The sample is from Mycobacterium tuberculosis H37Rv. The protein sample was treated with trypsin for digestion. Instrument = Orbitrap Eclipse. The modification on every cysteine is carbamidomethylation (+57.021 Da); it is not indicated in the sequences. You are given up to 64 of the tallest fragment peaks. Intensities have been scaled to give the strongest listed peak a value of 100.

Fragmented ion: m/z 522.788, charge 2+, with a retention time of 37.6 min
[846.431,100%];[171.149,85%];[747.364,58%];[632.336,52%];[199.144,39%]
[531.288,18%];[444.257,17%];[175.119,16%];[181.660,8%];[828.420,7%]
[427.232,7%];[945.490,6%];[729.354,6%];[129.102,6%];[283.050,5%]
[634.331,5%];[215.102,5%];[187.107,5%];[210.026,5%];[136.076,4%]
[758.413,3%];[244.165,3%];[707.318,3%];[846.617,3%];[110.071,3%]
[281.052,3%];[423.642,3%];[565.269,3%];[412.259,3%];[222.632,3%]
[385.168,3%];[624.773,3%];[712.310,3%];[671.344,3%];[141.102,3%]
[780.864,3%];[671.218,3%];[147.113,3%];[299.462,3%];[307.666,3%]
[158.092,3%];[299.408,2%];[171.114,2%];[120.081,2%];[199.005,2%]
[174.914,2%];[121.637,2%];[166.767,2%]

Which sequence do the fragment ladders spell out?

Precursor m/z 522.788, charge 2+, neutral mass 1043.561 Da.

y series, C-terminal end first, starting from the mass of water plus a proton (19.018):
y1 175.119: +156.101 = R
y 444.257: +269.138 = a gap of unknown composition
y 531.288: +87.031 = S
y 632.336: +101.048 = T
y 747.364: +115.028 = D
y 846.431: +99.067 = V
Beyond the last y ion, up to the whole peptide (MH+): 198.14 = maybe V + V

Putting the steps together: [198.14]VDTS[269.138]R. This is not a full sequence.

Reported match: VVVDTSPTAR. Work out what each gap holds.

Gap 198.14 -> VV (198.137)
Gap 269.138 -> PTA (269.138)
Calculated mass 1043.561 Da; observed 1043.561 Da.

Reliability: 99%
Assigned peaks:
m/z 175.119: y1+ +R
m/z 444.257: y4+ +PTA
m/z 531.288: y5+ +S
m/z 632.336: y6+ +T
m/z 747.364: y7+ +D
m/z 846.431: y8+ +V
m/z 199.144: b2+ +VV
m/z 158.092: y1-NH3+
m/z 427.232: y4-NH3+
m/z 307.666: y6-H2O++
m/z 729.354: y7-H2O+
m/z 828.420: y8-H2O+
m/z 171.149: a2+
m/z 187.107: VD-CO internal
m/z 215.102: VD internal